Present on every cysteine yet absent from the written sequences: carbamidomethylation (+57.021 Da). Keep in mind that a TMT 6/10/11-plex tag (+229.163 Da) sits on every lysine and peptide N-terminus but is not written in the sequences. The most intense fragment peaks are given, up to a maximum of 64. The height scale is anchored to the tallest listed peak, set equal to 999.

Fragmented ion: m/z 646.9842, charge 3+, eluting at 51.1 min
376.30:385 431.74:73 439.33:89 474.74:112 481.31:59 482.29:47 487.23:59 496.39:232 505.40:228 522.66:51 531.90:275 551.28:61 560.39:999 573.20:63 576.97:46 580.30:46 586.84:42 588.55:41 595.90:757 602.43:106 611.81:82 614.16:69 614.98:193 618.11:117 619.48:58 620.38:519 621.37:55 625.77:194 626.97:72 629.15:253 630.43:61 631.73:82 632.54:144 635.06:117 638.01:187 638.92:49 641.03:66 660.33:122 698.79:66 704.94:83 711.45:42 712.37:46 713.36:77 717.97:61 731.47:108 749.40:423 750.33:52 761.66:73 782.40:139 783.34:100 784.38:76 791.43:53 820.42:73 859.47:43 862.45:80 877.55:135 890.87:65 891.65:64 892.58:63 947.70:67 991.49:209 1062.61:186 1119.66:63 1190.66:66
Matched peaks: {"y1": 376.30, "y2": 505.40, "y3": 620.38, "y4": 749.40, "y5": 820.42, "y6": 877.55, "y6²⁺": 439.33, "y7²⁺": 474.74, "y10²⁺": 632.54, "b5": 791.43, "b6": 862.45, "b7": 991.49, "b7²⁺": 496.39, "b8": 1062.61, "b8²⁺": 531.90, "b9": 1119.66, "b9²⁺": 560.39, "b10": 1190.66, "b10²⁺": 595.90, "b11²⁺": 660.33, "b12²⁺": 717.97, "y3-H2O": 602.43, "y4-H2O": 731.47, "y6-H2O": 859.47, "b9-H2O²⁺": 551.28, "b10-H2O²⁺": 586.84, "y3 isotope": 621.37, "y4 isotope": 750.33}
Leading candidate: M(ox)LADDAEAGAEDEK - secure, 99%
Formula: C74[13C]8H133N17[15N]2O32S | Theoretical neutral mass: 1937.9294 Da | Precursor error: +0.7 ppm | Matched intensity: 65% | Bond coverage: 10 of 13 | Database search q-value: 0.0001 | Protein: Zinc finger CCCH domain-containing protein 4 (ZC3H4, Q9UPT8) | Location: 481-494 | Taxon: Homo sapiens | Measured neutral mass: 1937.931 Da

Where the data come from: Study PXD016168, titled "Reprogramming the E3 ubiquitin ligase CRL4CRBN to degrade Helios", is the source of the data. Sampled organism(s): Homo sapiens. Sample details: run type: fraction series; strain: Jurkat; material: cells; health: T-cell acute lymphoblastic leukemia cell line; time: 4 hours; tmt channels: vehicle (DMSO) x3, ALV1 1 µM, ALV2 1 µM; fraction: 19. The peptides come from proteins digested with trypsin. Which instrument and fragmentation? Orbitrap Fusion Lumos and CID. Fragment tolerance: 0.5 m/z.